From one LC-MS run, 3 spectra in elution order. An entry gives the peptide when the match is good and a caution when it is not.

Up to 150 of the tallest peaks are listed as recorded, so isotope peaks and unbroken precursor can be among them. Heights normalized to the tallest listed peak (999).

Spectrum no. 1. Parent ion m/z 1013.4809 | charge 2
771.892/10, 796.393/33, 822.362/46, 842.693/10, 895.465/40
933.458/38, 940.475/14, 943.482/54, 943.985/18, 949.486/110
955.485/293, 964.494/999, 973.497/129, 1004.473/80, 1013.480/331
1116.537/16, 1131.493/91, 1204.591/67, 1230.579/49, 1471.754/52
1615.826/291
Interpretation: RSS[+79.9663]PSARPPDVPGQQPQAA (0.75); alternatively RS[+79.9663]SPSARPPDVPGQQPQAA (0.10)
The peaks do not settle the modification site.
Protein's organism: Homo sapiens
Observed mass: 2024.947 Da
Labelled peaks, assuming the first: 771.892: b15-H3PO4++, 796.393: y8+, 822.362: b7+, 895.465: y9+, 964.494: precursor-H3PO4++, 1004.473: precursor-H2O++, 1013.480: precursor++, 1131.493: b10+, 1204.591: y12+, 1230.579: b11+, 1615.826: y16+

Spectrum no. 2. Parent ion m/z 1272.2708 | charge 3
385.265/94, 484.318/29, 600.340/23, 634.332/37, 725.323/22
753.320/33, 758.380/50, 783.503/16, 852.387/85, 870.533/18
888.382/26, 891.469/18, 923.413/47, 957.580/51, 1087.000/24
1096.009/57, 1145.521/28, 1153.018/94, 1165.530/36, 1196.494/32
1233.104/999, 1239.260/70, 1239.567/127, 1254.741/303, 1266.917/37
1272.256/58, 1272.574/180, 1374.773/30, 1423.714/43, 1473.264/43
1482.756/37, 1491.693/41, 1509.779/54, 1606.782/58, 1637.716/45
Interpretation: NTAAEEHVAQGDATLEHSTNLDSS[+79.9663]PSLSSVTVVPLR via the M+2 peak (0.75); alternatively NTAAEEHVAQGDATLEHSTNLDS[+79.9663]SPSLSSVTVVPLR via the M+2 peak (0.10)
The peaks do not settle the modification site.
Protein's organism: Homo sapiens
Observed mass: 3813.791 Da (M+2 peak)
Labelled peaks, assuming the first: 484.318: y4+, 725.323: a7+, 753.320: b7+, 783.503: y7+, 852.387: b8+, 870.533: y8+, 923.413: b9+, 957.580: y9+, 1087.000: b21-NH3++, 1153.018: b22++, 1254.741: y12+, 1491.693: b15-NH3+, 1606.782: y15-NH3+, 1637.716: b16+

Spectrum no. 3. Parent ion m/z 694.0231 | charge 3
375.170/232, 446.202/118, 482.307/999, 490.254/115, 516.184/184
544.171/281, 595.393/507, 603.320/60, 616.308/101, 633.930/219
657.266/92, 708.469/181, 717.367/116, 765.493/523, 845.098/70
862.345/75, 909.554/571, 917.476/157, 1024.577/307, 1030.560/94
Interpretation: EPS[+79.9663]PALGPNLDGSGLLPRPI (0.90)
Calculated mass: 2079.0402 Da
Protein's organism: Homo sapiens
Observed mass: 2079.047 Da
Labelled peaks: 482.307: y4+, 544.171: b5-H2O+, 595.393: y5+, 657.266: b6-H2O+, 708.469: y6+, 765.493: y7+, 909.554: y9+, 1024.577: y10+

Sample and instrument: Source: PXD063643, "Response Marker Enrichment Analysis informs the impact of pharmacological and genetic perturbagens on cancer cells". Sample organism: Homo sapiens. The sample: strain: MV4-11; material: acute myeloid leukaemia cell line cells; health: acute myeloid leukaemia; extract: phosphopeptide enrichment (TiO2). The proteins were cleaved with trypsin. Data were collected on Q Exactive.